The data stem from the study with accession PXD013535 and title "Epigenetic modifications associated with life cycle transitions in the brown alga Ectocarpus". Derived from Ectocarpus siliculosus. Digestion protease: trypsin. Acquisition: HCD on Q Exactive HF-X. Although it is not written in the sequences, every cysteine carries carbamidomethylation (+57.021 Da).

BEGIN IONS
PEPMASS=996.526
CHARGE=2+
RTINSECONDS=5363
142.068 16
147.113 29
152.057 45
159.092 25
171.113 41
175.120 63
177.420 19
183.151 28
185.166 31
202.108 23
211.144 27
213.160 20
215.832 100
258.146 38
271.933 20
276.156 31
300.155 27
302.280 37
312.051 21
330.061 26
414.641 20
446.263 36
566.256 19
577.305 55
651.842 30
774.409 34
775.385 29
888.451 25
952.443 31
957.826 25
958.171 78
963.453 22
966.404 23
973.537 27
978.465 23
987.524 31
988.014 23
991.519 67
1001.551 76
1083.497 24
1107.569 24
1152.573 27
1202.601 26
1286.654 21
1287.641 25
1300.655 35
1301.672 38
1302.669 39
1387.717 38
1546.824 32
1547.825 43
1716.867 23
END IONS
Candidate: GGRDLFELLPTAFEGIEK 0.90
Modified residues: none
Formula: C91H142N22O28
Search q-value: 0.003
Species: Ectocarpus siliculosus
Precursor neutral mass: 1991.037 Da
Order not shown by the fragments: G1-E7, P10-E14, G15-I16
Peak identities: [(147.113, "y1"), (258.146, "y2-H2O"), (276.156, "y2"), (300.155, "internal-EGI"), (446.263, "y4"), (775.385, "b7"), (888.451, "b8"), (987.524, "precursor-H2O^2"), (988.014, "precursor-NH3^2"), (991.519, "y9"), (1001.551, "b9"), (1716.867, "b16")]